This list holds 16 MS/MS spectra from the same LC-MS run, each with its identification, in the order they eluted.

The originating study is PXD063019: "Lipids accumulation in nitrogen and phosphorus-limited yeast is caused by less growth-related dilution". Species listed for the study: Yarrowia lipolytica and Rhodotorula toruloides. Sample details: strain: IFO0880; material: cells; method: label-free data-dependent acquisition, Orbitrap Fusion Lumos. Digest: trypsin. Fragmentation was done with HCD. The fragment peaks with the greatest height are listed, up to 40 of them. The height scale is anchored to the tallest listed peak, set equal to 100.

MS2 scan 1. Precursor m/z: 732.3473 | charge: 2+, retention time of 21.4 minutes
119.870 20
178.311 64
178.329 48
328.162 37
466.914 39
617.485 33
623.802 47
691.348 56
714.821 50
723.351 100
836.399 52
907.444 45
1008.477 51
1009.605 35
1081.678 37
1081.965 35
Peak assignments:
836.399	y8
907.444	y9 +A
1008.477	y10 +T
328.162	b3 +QAQ
623.802	y12-H2O++
723.351	prec-H2O++
Top hit: QAQQTAADVTAGM[Oxidation]R 90%

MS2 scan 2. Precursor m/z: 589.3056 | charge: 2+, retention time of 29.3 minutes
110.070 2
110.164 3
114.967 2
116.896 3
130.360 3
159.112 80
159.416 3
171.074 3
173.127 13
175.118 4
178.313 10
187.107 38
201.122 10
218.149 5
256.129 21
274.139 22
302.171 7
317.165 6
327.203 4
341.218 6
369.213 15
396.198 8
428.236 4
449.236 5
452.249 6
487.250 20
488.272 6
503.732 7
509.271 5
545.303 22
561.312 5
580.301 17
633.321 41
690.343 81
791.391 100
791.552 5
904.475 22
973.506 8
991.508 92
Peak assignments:
449.236	y5
633.321	y7 +PS
317.165	y7++
690.343	y8 +G
791.391	y9 +T
396.198	y9++
904.475	y10 +L
991.508	y11 +S
187.107	b2 +SV
274.139	b3 +S
488.272	b5 +LT
487.250	y11-H2O++
256.129	b3-H2O
369.213	b4-H2O
159.112	a2
580.301	prec-H2O++
173.127	internal SL-CO
201.122	internal SL
302.171	internal SLT
Top hit: SVSLTGPSSSAGK 99%

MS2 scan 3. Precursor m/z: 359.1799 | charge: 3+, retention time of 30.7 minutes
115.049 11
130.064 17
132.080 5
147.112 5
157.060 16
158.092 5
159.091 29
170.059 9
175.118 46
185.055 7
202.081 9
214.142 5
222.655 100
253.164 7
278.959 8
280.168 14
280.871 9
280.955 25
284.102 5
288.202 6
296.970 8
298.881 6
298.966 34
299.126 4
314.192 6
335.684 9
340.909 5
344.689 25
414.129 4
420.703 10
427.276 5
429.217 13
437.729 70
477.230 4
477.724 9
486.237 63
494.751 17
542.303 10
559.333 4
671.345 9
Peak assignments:
175.118	y1 +R
222.655	y3++ +LR
559.333	y4 +D
280.168	y4++
344.689	y5++ +E
437.729	y6++ +W
494.751	y7++ +N
202.081	b2 +SN
158.092	y1-NH3
314.192	y2-NH3
427.276	y3-NH3
214.142	y3-NH3++
542.303	y4-NH3
671.345	y5-NH3
335.684	y5-H2O++
429.217	y6-NH3++
486.237	y7-NH3++
185.055	b2-NH3
159.091	imm(W)
Top hit: SNWEDLRR 99%

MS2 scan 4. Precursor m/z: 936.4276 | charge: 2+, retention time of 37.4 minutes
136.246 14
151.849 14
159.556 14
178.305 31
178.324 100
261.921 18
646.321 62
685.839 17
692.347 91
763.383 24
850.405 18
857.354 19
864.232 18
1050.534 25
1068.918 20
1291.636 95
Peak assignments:
692.347	y6
763.383	y7 +A
1050.534	y10 +ISS
1291.636	y13 +PGS
646.321	y13++
Top hit: GDSFSSPGSISSAPPHADR 90%

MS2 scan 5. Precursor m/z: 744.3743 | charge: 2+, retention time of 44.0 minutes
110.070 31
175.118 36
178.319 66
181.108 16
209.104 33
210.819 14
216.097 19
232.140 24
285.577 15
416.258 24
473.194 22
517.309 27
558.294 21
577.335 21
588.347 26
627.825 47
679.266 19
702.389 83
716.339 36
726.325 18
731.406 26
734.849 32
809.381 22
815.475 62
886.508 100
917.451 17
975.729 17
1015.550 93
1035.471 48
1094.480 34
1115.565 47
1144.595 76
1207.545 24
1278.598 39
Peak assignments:
175.118	y1 +R
232.140	y2 +G
416.258	y4 +LA
517.309	y5 +T
588.347	y6 +A
702.389	y7 +N
815.475	y8 +I
886.508	y9 +A
1015.550	y10 +E
1144.595	y11 +E
216.097	b2 +TN
473.194	b4 +QE
627.825	y12-H2O++
Top hit: TNQEEAINATLAGR 99%

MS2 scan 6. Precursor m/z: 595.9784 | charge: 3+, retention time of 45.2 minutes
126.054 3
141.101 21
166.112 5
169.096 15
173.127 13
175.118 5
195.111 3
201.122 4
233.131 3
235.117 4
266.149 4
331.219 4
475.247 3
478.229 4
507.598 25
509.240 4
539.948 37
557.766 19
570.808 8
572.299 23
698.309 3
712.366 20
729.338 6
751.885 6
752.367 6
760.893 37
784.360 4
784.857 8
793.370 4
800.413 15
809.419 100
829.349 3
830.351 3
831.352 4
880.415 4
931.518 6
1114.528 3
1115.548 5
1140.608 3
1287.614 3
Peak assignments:
175.118	y1 +R
331.219	y2 +R
166.112	y2++
1140.608	y11
570.808	y11++
712.366	y14++ +PAD
760.893	y15++ +P
507.598	y15+++
809.419	y16++ +P
539.948	y16+++
572.299	y17+++ +P
169.096	b2 +AP
266.149	b3 +P
751.885	y15-H2O++
800.413	y16-H2O++
141.101	a2
195.111	internal PP
478.229	internal PPPAD
Top hit: APPPPADAPILGADGDRR 90%

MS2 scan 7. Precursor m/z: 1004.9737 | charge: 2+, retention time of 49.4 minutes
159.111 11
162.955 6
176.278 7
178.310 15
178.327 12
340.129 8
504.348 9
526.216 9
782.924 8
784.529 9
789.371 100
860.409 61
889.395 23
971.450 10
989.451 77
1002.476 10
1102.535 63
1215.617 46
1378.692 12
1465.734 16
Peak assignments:
789.371	y7
860.409	y8 +A
989.451	y9 +E
1102.535	y10 +I
1215.617	y11 +L
1378.692	y12 +Y
889.395	b10-H2O
159.111	a2
Top hit: SVGGGGESYLIEAPSQQDSK 90%

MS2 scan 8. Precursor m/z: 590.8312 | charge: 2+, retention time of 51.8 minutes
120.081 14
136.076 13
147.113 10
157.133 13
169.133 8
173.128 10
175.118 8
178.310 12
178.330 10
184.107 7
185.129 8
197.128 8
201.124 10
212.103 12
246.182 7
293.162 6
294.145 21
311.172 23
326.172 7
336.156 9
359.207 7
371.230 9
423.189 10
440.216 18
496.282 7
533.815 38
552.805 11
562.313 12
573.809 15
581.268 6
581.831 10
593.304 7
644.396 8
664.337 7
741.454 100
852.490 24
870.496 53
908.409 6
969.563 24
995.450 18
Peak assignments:
147.113	y1 +K
246.182	y2 +V
644.396	y6
741.454	y7 +P
371.230	y7++
870.496	y8 +E
969.563	y9 +V
533.815	y10++ +P
212.103	b2 +NP
311.172	b3 +V
440.216	b4 +E
852.490	y8-H2O
293.162	b3-H2O
294.145	b3-NH3
423.189	b4-NH3
184.107	a2
581.831	prec-H2O++
169.133	internal PV-CO
197.128	internal PV
326.172	internal PVE
Top hit: NPVEPAVDIVK 99%

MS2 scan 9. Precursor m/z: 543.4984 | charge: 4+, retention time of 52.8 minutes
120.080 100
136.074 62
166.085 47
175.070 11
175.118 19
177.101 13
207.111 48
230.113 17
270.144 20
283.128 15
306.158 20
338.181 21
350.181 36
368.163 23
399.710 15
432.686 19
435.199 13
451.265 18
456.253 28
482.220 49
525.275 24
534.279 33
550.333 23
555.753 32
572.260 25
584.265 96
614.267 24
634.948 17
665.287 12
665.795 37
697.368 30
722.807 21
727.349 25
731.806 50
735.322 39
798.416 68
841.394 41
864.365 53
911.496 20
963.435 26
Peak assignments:
175.118	y1 +R
306.158	y2 +M
435.199	y3 +E
572.260	y4 +H
735.322	y5 +Y
368.163	y5++
864.365	y6 +E
432.686	y6++
963.435	y7 +V
482.220	y7++
555.753	y8++ +F
584.265	y9++ +G
665.795	y10++ +Y
614.267	b6
727.349	b7 +I
841.394	b8 +N
207.111	a2
120.080	imm(F)
136.074	imm(Y)
Top hit: SFQHGGINYGFVEYHEMR 99%

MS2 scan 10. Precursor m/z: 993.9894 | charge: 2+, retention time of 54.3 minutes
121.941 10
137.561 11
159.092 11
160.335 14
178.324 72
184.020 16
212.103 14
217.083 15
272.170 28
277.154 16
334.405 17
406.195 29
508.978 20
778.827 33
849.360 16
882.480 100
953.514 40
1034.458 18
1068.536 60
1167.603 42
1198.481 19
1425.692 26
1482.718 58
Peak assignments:
272.170	y2 +PR
882.480	y10
953.514	y11 +A
1068.536	y12 +D
1167.603	y13 +V
1425.692	y15 +EE
1482.718	y16 +G
277.154	b2 +LY
406.195	b3 +E
1034.458	b9
Top hit: LYEVGEEVDAPAGAGVASPR 90%

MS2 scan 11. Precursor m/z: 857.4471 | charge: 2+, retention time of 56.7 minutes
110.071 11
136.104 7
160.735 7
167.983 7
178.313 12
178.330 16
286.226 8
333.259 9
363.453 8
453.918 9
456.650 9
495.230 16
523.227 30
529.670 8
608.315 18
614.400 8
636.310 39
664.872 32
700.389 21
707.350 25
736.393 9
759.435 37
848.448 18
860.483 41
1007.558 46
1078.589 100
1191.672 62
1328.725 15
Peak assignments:
759.435	y7
860.483	y8 +T
1007.558	y9 +F
1078.589	y10 +A
1191.672	y11 +L
1328.725	y12 +H
664.872	y12++
700.389	y13++ +A
523.227	b5
636.310	b6 +L
707.350	b7 +A
495.230	a5
608.315	a6
848.448	prec-H2O++
110.071	imm(H)
Top hit: AQDAHLAFTPVSTSLR 90%

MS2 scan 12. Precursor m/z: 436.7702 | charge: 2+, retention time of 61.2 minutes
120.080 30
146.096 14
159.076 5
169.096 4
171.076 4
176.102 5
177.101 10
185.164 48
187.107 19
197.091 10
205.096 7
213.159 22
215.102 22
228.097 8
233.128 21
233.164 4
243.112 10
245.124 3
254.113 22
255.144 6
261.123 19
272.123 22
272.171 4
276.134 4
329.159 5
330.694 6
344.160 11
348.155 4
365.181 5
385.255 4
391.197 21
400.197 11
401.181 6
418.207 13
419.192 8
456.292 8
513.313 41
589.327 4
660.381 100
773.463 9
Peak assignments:
272.171	y2 +PR
385.255	y3 +L
456.292	y4 +A
513.313	y5 +G
660.381	y6 +F
330.694	y6++
773.463	y7 +L
213.159	b2 +VL
255.144	y2-NH3
185.164	a2
177.101	internal FG-CO
205.096	internal FG
276.134	internal FGA
120.080	imm(F)
Top hit: VLFGALPR 99%

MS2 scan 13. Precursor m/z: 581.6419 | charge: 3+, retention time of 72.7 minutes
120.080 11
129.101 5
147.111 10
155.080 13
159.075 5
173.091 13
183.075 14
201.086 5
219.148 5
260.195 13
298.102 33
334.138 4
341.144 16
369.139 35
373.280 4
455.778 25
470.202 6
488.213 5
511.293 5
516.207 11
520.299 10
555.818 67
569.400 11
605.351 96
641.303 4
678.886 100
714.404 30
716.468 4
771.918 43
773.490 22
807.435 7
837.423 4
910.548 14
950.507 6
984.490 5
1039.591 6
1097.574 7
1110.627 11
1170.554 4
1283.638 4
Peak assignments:
147.111	y1 +K
260.195	y2 +I
373.280	y3 +I
569.400	y5 +PV
716.468	y6 +F
773.490	y7 +G
910.548	y8 +H
455.778	y8++
1039.591	y9 +E
520.299	y9++
1110.627	y10 +A
555.818	y10++
605.351	y11++ +V
678.886	y12++ +F
714.404	y13++ +A
771.918	y14++ +D
807.435	y15++ +A
201.086	b2 +EA
129.101	y1-H2O
511.293	y9-H2O++
183.075	b2-H2O
298.102	b3-H2O
369.139	b4-H2O
516.207	b5-H2O
173.091	a2
334.138	internal DAF
120.080	imm(F)
Top hit: EADAFVAEHGFPVIIK 99%

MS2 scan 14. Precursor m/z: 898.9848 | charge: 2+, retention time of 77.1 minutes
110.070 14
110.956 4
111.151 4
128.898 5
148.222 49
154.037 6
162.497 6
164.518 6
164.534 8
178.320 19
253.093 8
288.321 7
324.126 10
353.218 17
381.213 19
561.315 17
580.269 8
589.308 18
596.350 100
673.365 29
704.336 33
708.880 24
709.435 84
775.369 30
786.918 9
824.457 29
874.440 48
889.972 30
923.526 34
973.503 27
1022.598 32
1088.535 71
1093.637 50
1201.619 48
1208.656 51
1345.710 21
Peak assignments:
596.350	y5
709.435	y6 +L
824.457	y7 +D
923.526	y8 +V
1022.598	y9 +V
1093.637	y10 +A
1208.656	y11 +D
1345.710	y12 +H
673.365	y12++
708.880	y13++ +A
786.918	y15++ +GV
381.213	b4
589.308	b6 +AH
704.336	b7 +D
775.369	b8 +A
874.440	b9 +V
973.503	b10 +V
1088.535	b11 +D
1201.619	b12 +L
353.218	a4
561.315	a6
889.972	prec-H2O++
253.093	internal HD
110.070	imm(H)
Top hit: [Gln->pyro-Glu]-QLGVAHDAVVDLPPNLR 99%

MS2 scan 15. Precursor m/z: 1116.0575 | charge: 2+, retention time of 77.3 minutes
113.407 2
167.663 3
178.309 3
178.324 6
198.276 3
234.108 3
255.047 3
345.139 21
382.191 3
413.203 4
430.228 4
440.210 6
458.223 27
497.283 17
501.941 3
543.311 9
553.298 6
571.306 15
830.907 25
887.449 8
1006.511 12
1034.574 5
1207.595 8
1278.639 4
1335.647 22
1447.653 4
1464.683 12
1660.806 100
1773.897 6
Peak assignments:
497.283	y4
1006.511	y8
1207.595	y10 +NS
1278.639	y11 +A
1335.647	y12 +G
1464.683	y13 +E
1660.806	y15 +PV
830.907	y15++
1773.897	y16 +L
887.449	y16++
345.139	b3 +TDQ
458.223	b4 +L
571.306	b5 +L
1447.653	y13-NH3
440.210	b4-H2O
553.298	b5-H2O
430.228	a4
543.311	a5
Top hit: TDQLLPVEGANSPC[Nethylmaleimide]ALPQPR 90%

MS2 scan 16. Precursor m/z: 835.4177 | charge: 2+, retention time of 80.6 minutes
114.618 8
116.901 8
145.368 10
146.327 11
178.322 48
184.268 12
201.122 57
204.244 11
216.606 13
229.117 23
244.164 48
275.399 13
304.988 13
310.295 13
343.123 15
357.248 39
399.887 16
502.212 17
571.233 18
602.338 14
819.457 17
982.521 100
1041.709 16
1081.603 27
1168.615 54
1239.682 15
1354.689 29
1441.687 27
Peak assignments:
244.164	y2 +PK
357.248	y3 +L
819.457	y7
982.521	y8 +Y
1168.615	y10 +SV
1354.689	y12 +DA
229.117	b2 +DL
502.212	b5 +SDA
571.233	b6-H2O
201.122	a2
Top hit: DLSDASVYAEYVLPK 99%